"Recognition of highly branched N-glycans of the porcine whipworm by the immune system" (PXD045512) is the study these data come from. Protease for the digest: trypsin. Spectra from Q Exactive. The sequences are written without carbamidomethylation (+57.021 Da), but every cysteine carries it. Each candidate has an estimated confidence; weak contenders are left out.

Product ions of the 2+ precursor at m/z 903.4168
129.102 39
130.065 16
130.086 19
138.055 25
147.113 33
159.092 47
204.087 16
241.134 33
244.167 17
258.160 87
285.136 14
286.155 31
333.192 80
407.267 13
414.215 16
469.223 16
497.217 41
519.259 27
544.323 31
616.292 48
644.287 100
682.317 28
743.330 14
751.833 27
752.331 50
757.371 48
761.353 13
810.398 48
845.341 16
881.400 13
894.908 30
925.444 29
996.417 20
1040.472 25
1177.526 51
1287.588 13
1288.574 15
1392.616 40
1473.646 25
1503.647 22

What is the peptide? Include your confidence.
WVQSQHDDKYGEWK
Match confidence: near certain
Not ruled out: none

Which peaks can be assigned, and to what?
- b10++, 644.287
- a2, 258.160
- y2, 333.192
- y9, 1177.526
- y12-NH3++, 752.331
- imm(W), 159.092
- y11, 1392.616
- y1-H2O, 129.102
- y1, 147.113
- b2, 286.155
- prec-NH3++, 894.908
- y7, 925.444
- y5, 682.317
- y12-H2O++, 751.833
- y4, 519.259
- b12, 1473.646
- y8, 1040.472
- y12-NH3, 1503.647
- b8, 996.417
- y1-NH3, 130.086
- b3, 414.215
- y10-NH3, 1288.574
- b10, 1287.588
- b7, 881.400

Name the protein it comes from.
Calreticulin (M513_04102, A0A085NG03), residues 40 to 53.

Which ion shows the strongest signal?
At m/z 644.287 the ion is b10++, which denotes the first 10 residues (WVQSQHDDKY), charge 2+.

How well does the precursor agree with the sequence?
Calc. m/z 903.4157, error +1.2 ppm.

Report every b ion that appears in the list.
b2, b3, b7, b8, b10 and b12.